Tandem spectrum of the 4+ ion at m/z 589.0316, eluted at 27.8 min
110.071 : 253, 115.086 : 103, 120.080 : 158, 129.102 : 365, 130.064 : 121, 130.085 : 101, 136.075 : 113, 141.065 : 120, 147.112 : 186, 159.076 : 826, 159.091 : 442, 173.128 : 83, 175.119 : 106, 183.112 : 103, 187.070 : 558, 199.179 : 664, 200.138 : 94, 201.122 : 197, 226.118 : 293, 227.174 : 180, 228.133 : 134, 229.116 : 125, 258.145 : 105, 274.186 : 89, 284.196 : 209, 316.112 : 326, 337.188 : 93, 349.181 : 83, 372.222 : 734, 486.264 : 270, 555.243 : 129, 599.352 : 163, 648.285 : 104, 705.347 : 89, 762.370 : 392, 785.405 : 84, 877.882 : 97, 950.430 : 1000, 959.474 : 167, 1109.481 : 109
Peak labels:
m/z 147.11: y1 +K
m/z 372.22: y3 +PQ
m/z 486.26: y4 +N
m/z 599.35: y5 +L
m/z 785.41: y7 +GE
m/z 959.47: y9 +SS
m/z 187.07: b2 +DA
m/z 316.11: b3 +E
m/z 1109.48: b10
m/z 555.24: b10 2+
m/z 648.29: b11 2+ +W
m/z 877.88: b16 2+
m/z 129.10: y1-H2O
m/z 130.09: y1-NH3
m/z 258.15: y2-NH3
m/z 159.08: a2
m/z 200.14: int. KA
m/z 201.12: int. EV-CO
m/z 226.12: int. PQ
m/z 228.13: int. LN
m/z 229.12: int. EV
m/z 110.07: Imm-H
m/z 159.09: Imm-W
Interpretation: DAEVDDKAQHWVSSGELNPQK, probability 99%
Modified residues: none | Elemental formula: C100H153N29O37 | Intensity explained: 61% | Backbone bonds with an ion: 10 of 20 | Order not shown by the fragments: D1-A2, V4-H10, G15-E16, P19-Q20

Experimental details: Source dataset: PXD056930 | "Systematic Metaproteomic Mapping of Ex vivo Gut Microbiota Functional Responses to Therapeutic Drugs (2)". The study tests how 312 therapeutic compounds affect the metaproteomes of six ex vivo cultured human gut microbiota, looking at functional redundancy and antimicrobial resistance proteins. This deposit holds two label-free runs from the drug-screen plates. Digest: trypsin. The fragmentation method was HCD, and the measurements were made on Orbitrap Exploris 480.